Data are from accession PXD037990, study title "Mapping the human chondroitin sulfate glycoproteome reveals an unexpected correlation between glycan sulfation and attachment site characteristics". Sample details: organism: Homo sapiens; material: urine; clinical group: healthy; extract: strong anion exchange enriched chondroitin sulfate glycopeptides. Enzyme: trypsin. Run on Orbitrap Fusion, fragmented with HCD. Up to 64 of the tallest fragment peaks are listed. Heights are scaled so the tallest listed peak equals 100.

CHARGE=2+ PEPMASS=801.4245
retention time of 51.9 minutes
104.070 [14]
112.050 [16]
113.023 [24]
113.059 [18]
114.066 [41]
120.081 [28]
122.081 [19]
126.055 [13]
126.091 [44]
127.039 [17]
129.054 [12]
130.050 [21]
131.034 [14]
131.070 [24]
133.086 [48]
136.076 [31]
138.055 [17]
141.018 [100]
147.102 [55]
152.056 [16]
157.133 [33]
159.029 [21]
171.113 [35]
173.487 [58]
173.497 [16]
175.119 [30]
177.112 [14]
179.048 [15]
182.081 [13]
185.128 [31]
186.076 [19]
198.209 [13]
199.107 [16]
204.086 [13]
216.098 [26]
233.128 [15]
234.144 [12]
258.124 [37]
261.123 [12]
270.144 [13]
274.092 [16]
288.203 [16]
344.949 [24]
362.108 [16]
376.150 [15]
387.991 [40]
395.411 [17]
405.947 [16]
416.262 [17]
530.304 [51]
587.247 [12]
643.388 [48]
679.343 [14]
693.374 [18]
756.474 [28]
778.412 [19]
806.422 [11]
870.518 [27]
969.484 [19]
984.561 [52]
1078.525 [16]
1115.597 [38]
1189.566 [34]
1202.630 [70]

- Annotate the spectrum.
  175.119  y1 +R
288.203  y2 +I
416.262  y3 +Q
530.304  y4 +N
643.388  y5 +L
756.474  y6 +L
870.518  y7 +N
984.561  y8 +N
1115.597  y9 +M
1202.630  y10 +S
185.128  b2 +AL
157.133  a2

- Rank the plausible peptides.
  1) ALSQSMNNLLNQIR (firm, 99%)

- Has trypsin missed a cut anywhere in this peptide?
  There are none.